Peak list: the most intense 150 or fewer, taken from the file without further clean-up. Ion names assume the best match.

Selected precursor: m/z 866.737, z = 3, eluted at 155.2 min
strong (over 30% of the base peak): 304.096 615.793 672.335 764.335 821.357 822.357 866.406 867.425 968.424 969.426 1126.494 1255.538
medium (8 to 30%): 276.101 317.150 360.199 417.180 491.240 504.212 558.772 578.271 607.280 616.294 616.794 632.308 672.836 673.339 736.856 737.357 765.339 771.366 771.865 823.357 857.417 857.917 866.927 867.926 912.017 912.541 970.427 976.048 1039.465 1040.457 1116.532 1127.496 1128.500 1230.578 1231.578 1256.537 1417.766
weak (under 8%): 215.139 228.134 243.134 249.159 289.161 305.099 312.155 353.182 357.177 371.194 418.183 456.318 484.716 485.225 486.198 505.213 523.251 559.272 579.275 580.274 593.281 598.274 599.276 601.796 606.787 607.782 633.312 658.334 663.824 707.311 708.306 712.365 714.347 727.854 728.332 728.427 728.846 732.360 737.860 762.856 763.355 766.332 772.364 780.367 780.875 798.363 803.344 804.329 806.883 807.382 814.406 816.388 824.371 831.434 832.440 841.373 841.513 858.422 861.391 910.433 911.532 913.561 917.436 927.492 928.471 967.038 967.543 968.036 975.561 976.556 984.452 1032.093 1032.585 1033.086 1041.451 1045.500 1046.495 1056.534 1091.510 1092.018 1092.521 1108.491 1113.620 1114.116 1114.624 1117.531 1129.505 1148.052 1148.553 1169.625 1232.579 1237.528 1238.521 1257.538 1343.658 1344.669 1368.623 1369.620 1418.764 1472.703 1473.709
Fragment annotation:
mz,ion
289.161,y2+
360.199,y3+
491.240,y4+
578.271,y5+
707.311,y6+
764.335,y7+
821.357,y8+
968.424,y9+
484.716,y9++
1039.465,y10+
1126.494,y11+
1255.538,y12+
1368.623,y13+
1091.510,y21++
1148.052,y22++
304.096,b2+
417.180,b3+
504.212,b4+
632.308,b5+
816.388,b7+
917.436,b8+
1045.500,b9+
523.251,b9++
1116.532,b10+
558.772,b10++
1230.578,b11+
615.793,b11++
1343.658,b12+
672.335,b12++
1472.703,b13+
736.856,b13++
780.367,b14++
803.344,y8-H2O+
804.329,y8-NH3+
1108.491,y11-H2O+
1237.528,y12-H2O+
486.198,b4-H2O+
606.787,b11-H2O++
607.280,b11-NH3++
663.824,b12-NH3++
727.854,b13-H2O++
771.366,b14-H2O++
806.883,b15-H2O++
276.101,a2+
215.139,int(LE-CO)
228.134,int(NL)
243.134,int(LE)
357.177,int(NLE)
599.276,int(PSTQAN)
305.099,b2+ 13C
418.183,b3+ 13C
505.213,b4+ 13C
559.272,b10++ 13C
579.275,y5+ 13C
580.274,y5+ 13C2
607.782,b11-NH3++ 13C
616.294,b11++ 13C
616.794,b11++ 13C2
633.312,b5+ 13C
672.836,b12++ 13C
673.339,b12++ 13C2
737.357,b13++ 13C
737.860,b13++ 13C2
765.339,y7+ 13C
771.865,b14-H2O++ 13C
772.364,b14-H2O++ 13C2
780.875,b14++ 13C
807.382,b15-H2O++ 13C
822.357,y8+ 13C
823.357,y8+ 13C2
969.426,y9+ 13C
970.427,y9+ 13C2
1046.495,b9+ 13C
1092.018,y21++ 13C
1092.521,y21++ 13C2
1117.531,b10+ 13C
1127.496,y11+ 13C
1128.500,y11+ 13C2
1129.505,y11+ 13C3
1148.553,y22++ 13C
1231.578,b11+ 13C
1232.579,b11+ 13C2
1238.521,y12-H2O+ 13C
1256.537,y12+ 13C
1257.538,y12+ 13C2
1344.669,b12+ 13C
1369.620,y13+ 13C
1473.709,b13+ 13C
Best match: [+57.0215]-MDLSKPSTQANLESAFGGESMANR - about even; MD[+57.0215]LSKPSTQANLESAFGGESMANR - less likely; M[+57.0215]DLSKPSTQANLESAFGGESMANR - less likely
Neutral mass: 2597.189 Da

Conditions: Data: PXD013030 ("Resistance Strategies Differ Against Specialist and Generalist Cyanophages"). Experimental condition: organism: Synechococcus; treatment: cyanophage infection. The protein sample was treated with trypsin for digestion. Precursors were fragmented using HCD; instrument: Q Exactive.